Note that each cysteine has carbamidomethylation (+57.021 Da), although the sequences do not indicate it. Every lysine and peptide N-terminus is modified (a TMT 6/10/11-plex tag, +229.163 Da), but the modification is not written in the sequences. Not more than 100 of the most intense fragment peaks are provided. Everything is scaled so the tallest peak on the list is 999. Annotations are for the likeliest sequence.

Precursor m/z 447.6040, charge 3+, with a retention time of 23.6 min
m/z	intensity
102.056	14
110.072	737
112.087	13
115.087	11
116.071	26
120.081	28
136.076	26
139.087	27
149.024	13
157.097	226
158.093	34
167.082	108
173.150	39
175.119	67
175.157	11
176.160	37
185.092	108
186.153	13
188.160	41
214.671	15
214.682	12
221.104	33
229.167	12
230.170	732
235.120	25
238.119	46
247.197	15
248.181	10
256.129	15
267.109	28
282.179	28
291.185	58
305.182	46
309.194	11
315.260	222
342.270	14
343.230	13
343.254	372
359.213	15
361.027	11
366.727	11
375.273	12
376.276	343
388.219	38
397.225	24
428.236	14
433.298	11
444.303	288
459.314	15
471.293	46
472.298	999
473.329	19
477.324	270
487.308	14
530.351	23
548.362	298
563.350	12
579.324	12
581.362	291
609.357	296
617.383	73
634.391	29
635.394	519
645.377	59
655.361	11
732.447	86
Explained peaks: 376.276: y1 | 477.324: y2 | 548.362: y3 | 635.394: y4 | 732.447: y5 | 366.727: y5^2 | 343.254: b1 | 472.298: b2 | 609.357: b3 | 305.182: b3^2 | 397.225: b5^2 | 459.314: y2-H2O | 530.351: y3-H2O | 617.383: y4-H2O | 309.194: y4-H2O^2 | 388.219: b5-H2O^2 | 315.260: a1 | 444.303: a2 | 581.362: a3 | 157.097: int. PS-CO | 167.082: int. PS-H2O | 185.092: int. PS | 235.120: int. HP | 238.119: int. PSA-H2O | 256.129: int. PSA | 267.109: int. EH | 102.056: imm(E) | 110.072: imm(H) | 230.170: intact tag
Proposed peptides:
1. LEHPSATK, probability 99%
Chemical formula: C54[13C]8H103N13[15N]2O17
Monoisotopic mass: 1339.7865 Da
Explained intensity: 88%
Bond coverage: 7 of 7
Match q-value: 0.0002
Protein: WD repeat-containing protein 26 (Wdr26, Q8C6G8)
Position in protein: 135-142
Protein's organism: Mus musculus
Neutral mass: 1339.790 Da
Residues whose order the peaks leave open: none

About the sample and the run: Organism: Mus musculus. Recorded for this sample: material: skeletal muscle. Peptides were generated by digestion with trypsin. MS instrument: Q Exactive HF.